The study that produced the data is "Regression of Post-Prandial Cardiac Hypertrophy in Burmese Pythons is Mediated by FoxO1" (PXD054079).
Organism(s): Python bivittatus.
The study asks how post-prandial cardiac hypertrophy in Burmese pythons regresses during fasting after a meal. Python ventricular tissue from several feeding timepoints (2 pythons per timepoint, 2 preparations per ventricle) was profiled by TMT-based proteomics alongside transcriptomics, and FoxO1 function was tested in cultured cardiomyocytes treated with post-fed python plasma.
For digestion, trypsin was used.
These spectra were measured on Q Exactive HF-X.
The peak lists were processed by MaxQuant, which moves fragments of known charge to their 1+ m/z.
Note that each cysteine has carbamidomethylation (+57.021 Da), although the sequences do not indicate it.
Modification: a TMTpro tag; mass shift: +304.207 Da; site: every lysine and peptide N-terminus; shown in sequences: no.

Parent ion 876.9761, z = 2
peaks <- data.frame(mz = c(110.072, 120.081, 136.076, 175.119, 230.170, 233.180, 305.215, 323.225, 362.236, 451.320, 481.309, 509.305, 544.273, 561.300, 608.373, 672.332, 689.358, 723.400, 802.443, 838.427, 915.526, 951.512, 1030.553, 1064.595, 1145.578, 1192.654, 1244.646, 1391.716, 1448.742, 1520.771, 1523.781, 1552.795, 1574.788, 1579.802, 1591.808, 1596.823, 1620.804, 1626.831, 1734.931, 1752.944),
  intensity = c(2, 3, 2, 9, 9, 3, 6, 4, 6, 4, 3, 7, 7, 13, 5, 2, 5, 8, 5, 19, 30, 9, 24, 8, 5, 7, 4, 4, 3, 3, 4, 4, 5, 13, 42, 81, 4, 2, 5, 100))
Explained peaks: [(120.08, "imm(F)"), (175.12, "y1"), (305.22, "tag ion"), (362.24, "b1"), (481.31, "a2"), (509.31, "b2"), (544.27, "y5-NH3"), (561.30, "y5"), (608.37, "b3"), (672.33, "y6-NH3"), (689.36, "y6"), (723.40, "b4"), (802.44, "y7"), (838.43, "b5"), (915.53, "y8"), (951.51, "b6"), (1030.55, "y9"), (1064.60, "b7"), (1145.58, "y10"), (1192.65, "b8"), (1244.65, "y11"), (1391.72, "y12"), (1752.94, "parent")]
Candidate: GFVDDIIQPSTTR - confident
Calculated monoisotopic mass: 1751.9379 Da
Explained intensity: 60%
Cleavages seen: 9 of 12
From protein: Propionyl-CoA carboxylase beta chain, mitochondrial (PCCB, A0A9F2QA25)
Protein positions: 498-510
Protein's organism: Python bivittatus
Precursor neutral mass: 1751.938 Da
Residues the ladder does not order: P9-T12